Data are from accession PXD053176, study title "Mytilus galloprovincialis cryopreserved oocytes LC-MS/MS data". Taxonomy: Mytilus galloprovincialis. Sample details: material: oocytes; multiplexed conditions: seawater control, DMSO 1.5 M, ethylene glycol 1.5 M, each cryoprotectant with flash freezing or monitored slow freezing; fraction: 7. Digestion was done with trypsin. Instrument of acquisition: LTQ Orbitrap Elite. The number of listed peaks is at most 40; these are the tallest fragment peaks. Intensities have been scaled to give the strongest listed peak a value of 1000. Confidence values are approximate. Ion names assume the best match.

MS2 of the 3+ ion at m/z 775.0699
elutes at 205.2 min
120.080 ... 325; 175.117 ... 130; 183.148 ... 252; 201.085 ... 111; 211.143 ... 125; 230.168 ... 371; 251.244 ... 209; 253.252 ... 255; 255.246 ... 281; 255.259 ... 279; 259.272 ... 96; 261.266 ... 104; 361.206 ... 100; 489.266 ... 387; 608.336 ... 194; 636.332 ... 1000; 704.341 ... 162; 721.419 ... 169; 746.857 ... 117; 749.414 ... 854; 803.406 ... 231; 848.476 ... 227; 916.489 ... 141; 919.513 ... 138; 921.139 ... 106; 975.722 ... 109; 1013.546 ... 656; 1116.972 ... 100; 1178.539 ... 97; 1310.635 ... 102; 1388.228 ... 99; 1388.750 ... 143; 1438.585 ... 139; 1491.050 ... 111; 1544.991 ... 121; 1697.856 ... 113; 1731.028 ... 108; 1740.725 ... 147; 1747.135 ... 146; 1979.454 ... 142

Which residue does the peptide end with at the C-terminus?
R, that is, arginine.

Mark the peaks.
m/z 175.117: y1+ +R
m/z 704.341: y6+
m/z 803.406: y7+ +V
m/z 916.489: y8+ +I
m/z 1013.546: y9+ +P
m/z 361.206: b1+ +(tmt)-M
m/z 489.266: b3+ +GA
m/z 636.332: b4+ +F
m/z 749.414: b5+ +L
m/z 848.476: b6+ +V
m/z 919.513: b7+ +A
m/z 1310.635: b10+ +EFD
m/z 608.336: a4+
m/z 721.419: a5+
m/z 183.148: int. PI-CO
m/z 201.085: int. AE
m/z 211.143: int. PI
m/z 120.080: immonium F
m/z 230.168: intact tag

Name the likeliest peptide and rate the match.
{"(tmt)-MGAFLVAEFDPIVANVNMR": "99%"}

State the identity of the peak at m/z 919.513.
Peak at m/z 919.513, assigned b7+: the first 7 residues (MGAFLVA), charge 1+.

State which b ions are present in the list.
b1, b3, b4, b5, b6, b7 and b10.

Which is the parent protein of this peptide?
Metaxin (MGAL_10B055998, A0A8B6CH98), residues 78 to 96; number of other genes with the same peptide: 1.